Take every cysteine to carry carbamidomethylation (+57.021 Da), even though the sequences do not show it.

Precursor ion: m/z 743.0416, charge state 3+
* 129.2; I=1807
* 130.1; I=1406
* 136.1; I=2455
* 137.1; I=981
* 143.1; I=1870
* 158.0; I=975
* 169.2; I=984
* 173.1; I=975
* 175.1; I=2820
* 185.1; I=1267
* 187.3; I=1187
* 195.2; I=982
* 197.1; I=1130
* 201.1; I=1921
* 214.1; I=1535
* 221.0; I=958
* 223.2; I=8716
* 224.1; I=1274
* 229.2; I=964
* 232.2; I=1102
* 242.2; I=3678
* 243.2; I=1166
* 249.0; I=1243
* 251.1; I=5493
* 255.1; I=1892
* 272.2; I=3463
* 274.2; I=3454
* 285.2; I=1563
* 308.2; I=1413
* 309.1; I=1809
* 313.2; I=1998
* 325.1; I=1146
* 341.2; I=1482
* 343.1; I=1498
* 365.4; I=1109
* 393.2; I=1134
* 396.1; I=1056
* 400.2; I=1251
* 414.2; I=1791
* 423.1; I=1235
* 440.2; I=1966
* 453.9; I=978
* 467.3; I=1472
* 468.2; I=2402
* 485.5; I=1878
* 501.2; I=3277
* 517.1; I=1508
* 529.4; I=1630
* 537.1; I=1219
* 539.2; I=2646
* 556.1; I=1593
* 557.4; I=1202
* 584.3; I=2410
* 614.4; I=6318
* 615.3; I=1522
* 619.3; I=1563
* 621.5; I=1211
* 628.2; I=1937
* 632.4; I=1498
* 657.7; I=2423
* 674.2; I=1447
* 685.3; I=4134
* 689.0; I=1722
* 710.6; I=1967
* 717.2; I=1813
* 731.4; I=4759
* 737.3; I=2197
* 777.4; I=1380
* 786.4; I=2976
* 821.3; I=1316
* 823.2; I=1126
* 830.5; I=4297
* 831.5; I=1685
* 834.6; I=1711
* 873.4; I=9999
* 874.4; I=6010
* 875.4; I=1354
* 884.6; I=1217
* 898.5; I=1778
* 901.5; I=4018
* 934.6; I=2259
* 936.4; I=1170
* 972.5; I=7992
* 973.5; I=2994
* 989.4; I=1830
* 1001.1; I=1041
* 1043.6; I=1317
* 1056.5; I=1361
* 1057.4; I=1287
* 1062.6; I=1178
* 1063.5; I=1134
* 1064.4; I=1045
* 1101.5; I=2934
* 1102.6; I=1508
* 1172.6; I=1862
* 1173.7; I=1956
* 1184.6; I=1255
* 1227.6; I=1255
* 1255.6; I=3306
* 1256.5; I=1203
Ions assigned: 136.1 imm. Y, 158.0 y1-17, 175.1 y1, 223.2 a2, 251.1 b2, 255.1 y2-17, 272.2 y2, 400.2 y3, 501.2 y4, 614.4 y5, 615.3 y5 13C, 628.2 b12^2+, 685.3 y6, 717.2 b6, 737.3 p-18^3+, 786.4 y7, 873.4 y8, 874.4 y8 13C, 972.5 y9, 973.5 y9 13C, 989.4 y19^2+, 1043.6 y10, 1056.5 b10, 1184.6 b11, 1255.6 b12, 1256.5 b12 13C
Proposed sequence: SYLDTHPGANQAVSTALTQPR
How sure: 0.99
Elemental formula: C95H151N29O33; Monoisotopic mass: 2226.1029 Da; Bond coverage: 13 of 20; From protein: Haemophore haem-binding domain-containing protein (MSMEG_6579, A0R6K3); Residues: 58-78; Taxon: Mycolicibacterium smegmatis; Residues the ladder does not order: S1-Y2, L3-H6, P7-N10

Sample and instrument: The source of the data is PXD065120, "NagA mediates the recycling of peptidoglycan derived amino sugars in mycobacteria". This one is from Mycolicibacterium smegmatis. Experimental condition: material: whole cells; medium: Middlebrook 7H9; time: mid-exponential phase (OD600 0.8); genotype: nagA deletion mutant. The proteins had been digested by trypsin. Spectra were acquired on Orbitrap Fusion. Fragment m/z values are accurate only to about 0.5.